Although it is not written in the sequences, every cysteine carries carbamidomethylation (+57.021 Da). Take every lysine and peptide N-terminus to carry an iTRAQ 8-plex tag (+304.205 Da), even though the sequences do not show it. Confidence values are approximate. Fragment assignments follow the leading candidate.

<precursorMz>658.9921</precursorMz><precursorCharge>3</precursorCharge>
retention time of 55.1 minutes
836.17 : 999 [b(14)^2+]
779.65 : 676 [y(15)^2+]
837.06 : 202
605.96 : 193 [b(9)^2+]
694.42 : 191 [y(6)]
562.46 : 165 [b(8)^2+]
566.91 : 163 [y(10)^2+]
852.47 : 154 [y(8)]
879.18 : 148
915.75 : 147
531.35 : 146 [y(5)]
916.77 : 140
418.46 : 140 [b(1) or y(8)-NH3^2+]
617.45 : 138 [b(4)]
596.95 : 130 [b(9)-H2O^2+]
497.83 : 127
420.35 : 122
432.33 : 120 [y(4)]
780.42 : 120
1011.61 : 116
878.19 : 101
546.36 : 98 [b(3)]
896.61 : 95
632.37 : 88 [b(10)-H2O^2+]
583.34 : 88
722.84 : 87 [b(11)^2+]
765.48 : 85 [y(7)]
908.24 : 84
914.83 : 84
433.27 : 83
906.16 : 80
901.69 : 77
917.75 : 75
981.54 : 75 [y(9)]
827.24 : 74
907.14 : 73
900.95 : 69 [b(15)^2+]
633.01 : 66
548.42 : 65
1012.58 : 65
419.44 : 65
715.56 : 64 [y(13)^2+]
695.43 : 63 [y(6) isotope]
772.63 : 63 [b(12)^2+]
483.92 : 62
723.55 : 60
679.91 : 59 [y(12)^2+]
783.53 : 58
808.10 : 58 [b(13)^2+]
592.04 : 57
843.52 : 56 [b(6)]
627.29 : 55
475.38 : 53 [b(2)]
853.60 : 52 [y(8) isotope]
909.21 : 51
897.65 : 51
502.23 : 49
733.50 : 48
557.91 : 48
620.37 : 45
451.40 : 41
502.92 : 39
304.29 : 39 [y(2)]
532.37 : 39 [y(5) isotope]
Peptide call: LGAAPEEESAYVAGER with a sodium ion in place of a proton (+21.982 Da); the site is not settled 0.90
Neutral mass: 1973.954 Da

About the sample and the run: Species: Rattus rattus. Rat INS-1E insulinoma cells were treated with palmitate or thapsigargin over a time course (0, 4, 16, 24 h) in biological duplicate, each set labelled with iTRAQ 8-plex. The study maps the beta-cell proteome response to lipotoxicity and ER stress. Conditions of this sample: material: INS-1E insulinoma cells; strain: INS-1E. The protease used was trypsin. Peptides were fragmented with CID and the spectra were recorded on LTQ Orbitrap Velos. Low-resolution MS/MS; allow 0.5 m/z on fragment masses.